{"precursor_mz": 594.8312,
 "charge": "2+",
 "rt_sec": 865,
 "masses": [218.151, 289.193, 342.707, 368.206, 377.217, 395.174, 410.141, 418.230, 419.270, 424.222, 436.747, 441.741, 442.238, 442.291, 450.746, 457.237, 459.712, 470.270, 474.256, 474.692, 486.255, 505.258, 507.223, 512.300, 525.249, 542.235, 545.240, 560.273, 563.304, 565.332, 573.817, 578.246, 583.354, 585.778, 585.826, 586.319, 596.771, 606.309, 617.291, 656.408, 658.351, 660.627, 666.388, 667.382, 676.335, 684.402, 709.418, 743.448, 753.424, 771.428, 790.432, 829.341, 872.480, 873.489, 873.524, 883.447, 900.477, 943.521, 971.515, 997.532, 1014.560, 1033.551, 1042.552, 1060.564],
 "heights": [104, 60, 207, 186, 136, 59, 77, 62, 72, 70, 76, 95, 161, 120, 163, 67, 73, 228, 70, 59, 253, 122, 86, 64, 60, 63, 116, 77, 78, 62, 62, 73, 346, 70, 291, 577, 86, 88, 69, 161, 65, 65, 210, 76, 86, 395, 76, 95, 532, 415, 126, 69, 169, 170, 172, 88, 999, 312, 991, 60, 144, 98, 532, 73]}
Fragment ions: 218.151: y(2) | 418.230: y(4) | 505.258: y(5) | 606.309: y(6) | 790.432: y(8) | 470.270: b(4) | 583.354: b(5) | 684.402: b(6) | 342.707: b(6)++ | 771.428: b(7) | 900.477: b(8) | 450.746: b(8)++ | 971.515: b(9) | 486.255: b(9)++ | 1042.552: b(10) | 1014.560: y(10)-H2O | 666.388: b(6)-H2O | 667.382: b(6)-NH3 | 753.424: b(7)-H2O | 377.217: b(7)-H2O++ | 883.447: b(8)-NH3 | 441.741: b(8)-H2O++ | 442.238: b(8)-NH3++ | 656.408: a(6) | 872.480: a(8) | 943.521: a(9) | 585.826: precursor-H2O++ | 586.319: precursor-NH3++ | 873.489: a(8) 13C
Peptide matches:
#1 RIEAITSEAAK	0.99
PTMs: none | Elemental formula: C50H89N15O18 | Monoisotopic mass: 1187.6510 Da | Share of listed intensity explained: 74% | Bonds covered: 8 of 10 | Protein match: Alanine--tRNA ligase (alaS, A0A444W134)

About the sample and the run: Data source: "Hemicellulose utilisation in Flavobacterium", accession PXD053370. Taxon: Flavobacterium sp. F52. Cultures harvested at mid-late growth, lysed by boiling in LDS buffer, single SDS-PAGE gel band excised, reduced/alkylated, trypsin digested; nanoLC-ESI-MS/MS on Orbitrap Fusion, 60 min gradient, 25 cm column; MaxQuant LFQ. Experimental condition: strain: DSM2064 (UW101); material: whole cells; medium: minimal A medium with glucose. Proteins were subjected to digestion with trypsin. The experiment used Orbitrap Fusion as its mass spectrometer.